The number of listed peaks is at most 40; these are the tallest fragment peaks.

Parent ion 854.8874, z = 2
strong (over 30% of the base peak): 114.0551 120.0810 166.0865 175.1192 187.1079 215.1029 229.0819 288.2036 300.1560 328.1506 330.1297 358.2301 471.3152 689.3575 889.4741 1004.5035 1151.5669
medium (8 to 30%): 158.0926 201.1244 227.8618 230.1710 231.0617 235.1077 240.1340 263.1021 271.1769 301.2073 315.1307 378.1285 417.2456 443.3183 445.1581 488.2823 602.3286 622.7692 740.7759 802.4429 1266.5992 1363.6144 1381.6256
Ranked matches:
- [Acetyl]-ADVDDFDSLSNAELR (0.99)
Elemental formula: C71H109N19O30
Calculated monoisotopic mass: 1707.7588 Da
Matched intensity: 82%
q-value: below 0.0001
Species: Drosophila melanogaster
Order not shown by the fragments: none
Fragment assignments: 114.06 (b1); 120.08 (immonium F); 158.09 (y1-NH3); 175.12 (y1); 187.11 (int(DV-CO)); 201.12 (int(SL)); 215.10 (int(DV)); 229.08 (b2); 231.06 (int(DD)); 235.11 (int(DF-CO)); 263.10 (int(DF)); 271.18 (y2-NH3); 288.20 (y2); 300.16 (a3); 315.13 (int(NAE)); 328.15 (b3); 330.13 (int(DVD)); 378.13 (int(DDF)); 417.25 (y3); 445.16 (int(DVDD)); 488.28 (y4); 602.33 (y5); 689.36 (y6); 802.44 (y7); 889.47 (y8); 1004.50 (y9); 1151.57 (y10); 1266.60 (y11); 1363.61 (y12-H2O); 1381.63 (y12)

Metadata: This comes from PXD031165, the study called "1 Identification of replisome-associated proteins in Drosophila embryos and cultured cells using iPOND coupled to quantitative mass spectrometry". The sample derives from Drosophila melanogaster. The sample: extract: iPOND streptavidin pull-down of EdU-labelled nascent chromatin; multiplexed conditions: EdU pulse and thymidine chase replicates. Enzymatic digestion was performed using trypsin. Dissociation method: HCD.